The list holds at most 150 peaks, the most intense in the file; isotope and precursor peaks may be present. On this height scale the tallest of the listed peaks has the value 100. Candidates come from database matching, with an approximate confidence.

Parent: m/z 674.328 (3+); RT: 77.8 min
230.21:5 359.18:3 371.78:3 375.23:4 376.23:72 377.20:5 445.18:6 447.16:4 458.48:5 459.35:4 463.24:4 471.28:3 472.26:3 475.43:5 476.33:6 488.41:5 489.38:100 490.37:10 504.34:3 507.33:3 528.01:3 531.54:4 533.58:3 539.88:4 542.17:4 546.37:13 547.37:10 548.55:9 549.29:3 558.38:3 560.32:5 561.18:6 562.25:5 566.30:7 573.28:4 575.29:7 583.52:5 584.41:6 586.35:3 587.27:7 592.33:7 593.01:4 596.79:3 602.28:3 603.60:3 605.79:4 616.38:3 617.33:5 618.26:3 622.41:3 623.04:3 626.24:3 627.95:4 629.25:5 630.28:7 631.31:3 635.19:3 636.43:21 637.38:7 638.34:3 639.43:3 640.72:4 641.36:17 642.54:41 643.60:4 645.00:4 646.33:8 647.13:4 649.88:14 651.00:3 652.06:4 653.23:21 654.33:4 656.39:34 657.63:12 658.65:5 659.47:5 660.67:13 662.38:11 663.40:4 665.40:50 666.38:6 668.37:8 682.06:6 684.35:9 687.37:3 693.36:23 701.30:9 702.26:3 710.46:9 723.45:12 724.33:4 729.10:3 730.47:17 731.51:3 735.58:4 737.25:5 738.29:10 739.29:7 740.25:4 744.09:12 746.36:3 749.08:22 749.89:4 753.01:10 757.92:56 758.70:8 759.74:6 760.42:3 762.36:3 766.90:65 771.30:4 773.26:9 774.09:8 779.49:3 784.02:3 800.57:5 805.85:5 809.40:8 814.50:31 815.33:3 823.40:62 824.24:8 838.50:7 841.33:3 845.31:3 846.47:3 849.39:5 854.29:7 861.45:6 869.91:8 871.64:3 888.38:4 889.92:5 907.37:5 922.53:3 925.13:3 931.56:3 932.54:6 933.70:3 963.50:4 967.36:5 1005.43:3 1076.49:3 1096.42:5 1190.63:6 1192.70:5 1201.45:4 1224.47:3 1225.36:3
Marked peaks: y1 at 376.23; y2 at 489.38; y3 at 636.43; y4 at 723.45; y5 at 838.50; b6 at 626.24; b8 at 854.29; b10 at 1096.42; b12^2 at 649.88; b13^2 at 693.36; b14^2 at 766.90; b15^2 at 823.40; b13-18^2 at 684.35; b14-18^2 at 757.92; b15-18^2 at 814.50; precursor-18^3 at 668.37; y1 iso1 at 377.20; y2 iso1 at 490.37; y3 iso1 at 637.38; y4 iso1 at 724.33
Possible sequences:
1. SHDDGNIDLESDSFLK[TMT6plex]	99%
Mods: a TMT 6/10/11-plex tag on K16
Elemental formula: C83[13C]4H134N21[15N]O33
Theoretical neutral mass: 2019.9588 Da
Explained intensity: 39%
Bond coverage: 8 of 15
Protein: Protein SON (SON, P18583)
Residues: 142-157
Neutral mass: 2019.962 Da
Order taken from the database: S1-N6, I7-D8, L9-E10

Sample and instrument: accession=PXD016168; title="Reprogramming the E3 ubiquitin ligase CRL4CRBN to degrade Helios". Source organism: Homo sapiens. Conditions of this sample: run type: fraction series; strain: Jurkat; material: cells; health: T-cell acute lymphoblastic leukemia cell line; time: 4 hours; tmt channels: vehicle (DMSO) x3, ALV1 1 µM, ALV2 1 µM; fraction: 6. Cleaved with trypsin. Acquisition: CID on Orbitrap Fusion Lumos. Fragment m/z values are accurate only to about 0.5.